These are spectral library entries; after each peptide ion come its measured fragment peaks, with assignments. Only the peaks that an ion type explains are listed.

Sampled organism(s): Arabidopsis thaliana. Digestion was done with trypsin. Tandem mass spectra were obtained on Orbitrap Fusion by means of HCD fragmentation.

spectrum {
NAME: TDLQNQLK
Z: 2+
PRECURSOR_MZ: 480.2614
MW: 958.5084
217.082,1000 [b2]
86.096,983 [imm. L/I]
743.439,946 [y6]
502.297,822 [y4]
630.355,695 [y5]
189.087,607 [a2]
613.329,514 [y5-NH3]
858.464,350 [y7]
243.108,312 [int(QN)]
147.113,297 [y1]
242.150,219 [int(LQ)]
84.044,209 [imm. Q-NH3]
260.197,205 [y2]
484.252,199 [int(LQNQ)]
101.071,188 [imm. Q]
130.086,185 [y1-NH3]
129.102,170 [y1-H2O]
485.271,165 [y4-NH3]
371.167,149 [int(QNQ)]
84.081,145 [imm. K-NH3]
356.193,143 [int(LQN)]
388.255,128 [y3]
371.229,116 [y3-NH3]
330.166,96 [b3]
372.227,88 [y6++]
726.416,85 [y6-NH3]
312.156,77 [b3-H2O]
370.245,69 [y3-H2O]
}
Certainty: almost certain, 99%

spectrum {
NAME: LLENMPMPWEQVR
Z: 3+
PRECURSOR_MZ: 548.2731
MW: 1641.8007
814.419,1000 [y6]
407.713,379 [y6++]
717.366,364 [y5]
531.287,269 [y4]
199.180,219 [a2]
601.300,209 [b5]
227.175,162 [b2]
1042.510,141 [y8]
470.260,114 [b4]
698.352,94 [b6]
104.052,91 [imm. M]
175.118,82 [y1]
402.246,81 [y3]
284.138,76 [int(PW)]
256.144,75 [int(PW-CO)]
244.092,58 [int(EN)]
488.218,57 [int(LENM)]
357.175,54 [int(LEN)]
584.277,50 [b5-NH3]
159.091,44 [imm. W]
829.395,40 [b7]
681.327,39 [b6-NH3]
797.395,35 [y6-NH3]
945.463,35 [y7]
573.305,31 [a5]
375.132,30 [int(ENM)]
541.241,29 [int(PWEQ)]
}
Certainty: almost certain, 99%

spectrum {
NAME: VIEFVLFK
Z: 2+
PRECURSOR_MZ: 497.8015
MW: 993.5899
185.165,1000 [a2]
86.096,820 [imm. L/I]
782.445,623 [y6]
294.181,299 [y2]
407.266,291 [y3]
376.189,277 [int(EFV)]
653.400,239 [y5]
213.160,198 [b2]
895.529,156 [y7]
277.119,148 [int(EF)]
764.430,110 [y6-H2O]
489.270,105 [b4]
358.174,105 [int(EFV-H2O)]
147.113,99 [y1]
506.334,95 [y4]
243.133,81 [int(IE)]
249.124,75 [int(EF-CO)]
247.143,70 [int(FV)]
129.102,69 [y1-H2O]
390.203,68 [int(IEF)]
360.228,65 [int(FVL)]
}
Certainty: almost certain, 99%